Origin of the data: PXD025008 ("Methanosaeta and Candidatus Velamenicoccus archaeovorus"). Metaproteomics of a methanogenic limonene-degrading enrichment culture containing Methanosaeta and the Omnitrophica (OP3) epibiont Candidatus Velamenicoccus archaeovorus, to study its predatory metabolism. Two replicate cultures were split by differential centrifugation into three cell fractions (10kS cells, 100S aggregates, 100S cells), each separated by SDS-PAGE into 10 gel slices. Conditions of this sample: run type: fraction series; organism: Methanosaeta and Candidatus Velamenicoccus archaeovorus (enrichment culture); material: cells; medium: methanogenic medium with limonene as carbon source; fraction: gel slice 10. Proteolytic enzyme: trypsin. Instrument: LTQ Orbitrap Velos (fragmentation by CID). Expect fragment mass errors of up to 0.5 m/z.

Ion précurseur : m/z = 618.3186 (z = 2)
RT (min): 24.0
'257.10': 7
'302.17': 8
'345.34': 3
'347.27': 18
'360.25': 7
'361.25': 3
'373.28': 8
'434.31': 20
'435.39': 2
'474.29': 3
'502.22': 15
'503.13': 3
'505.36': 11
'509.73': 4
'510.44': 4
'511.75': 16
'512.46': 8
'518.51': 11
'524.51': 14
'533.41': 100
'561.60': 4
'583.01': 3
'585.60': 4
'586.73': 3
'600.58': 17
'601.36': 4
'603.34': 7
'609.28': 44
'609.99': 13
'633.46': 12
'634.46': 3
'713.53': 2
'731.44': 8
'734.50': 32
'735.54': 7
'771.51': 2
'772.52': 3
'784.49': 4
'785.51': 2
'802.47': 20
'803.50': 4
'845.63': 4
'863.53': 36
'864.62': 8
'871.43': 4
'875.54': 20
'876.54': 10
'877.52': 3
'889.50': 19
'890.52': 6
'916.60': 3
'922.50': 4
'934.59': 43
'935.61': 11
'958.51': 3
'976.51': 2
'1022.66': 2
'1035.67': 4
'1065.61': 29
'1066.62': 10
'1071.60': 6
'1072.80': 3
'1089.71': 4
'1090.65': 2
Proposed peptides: {"AVMAETQASSLK": "99%"}
Modifications: none; Calculated mass: 1234.6227 Da; Matched intensity: 77%; Backbone bonds with an ion: 11 of 11; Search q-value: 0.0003; Precursor neutral mass: 1234.623 Da; Order not fixed by the main ion series: none
Annotation: y3 (347.27); y4 (434.31); y5 (505.36); y6 (633.46); y7 (734.50); y8 (863.53); y9 (934.59); y10 (1065.61); y10^2 (533.41); y11^2 (583.01); b3 (302.17); b4 (373.28); b5 (502.22); b6 (603.34); b7 (731.44); b8 (802.47); b9 (889.50); b10 (976.51); b11 (1089.71); y9-H2O (916.60); y10-H2O^2 (524.51); b8-H2O (784.49); b9-H2O (871.43); b10-H2O (958.51); b11-H2O (1071.60); a4 (345.34); a5 (474.29); prec-H2O^2 (609.28); y4 13C (435.39); b5 13C (503.13); y6 13C (634.46); y7 13C (735.54); b8 13C (803.50); y8 13C (864.62); b9 13C (890.52); y9 13C (935.61); y10 13C (1066.62); b11 13C (1090.65)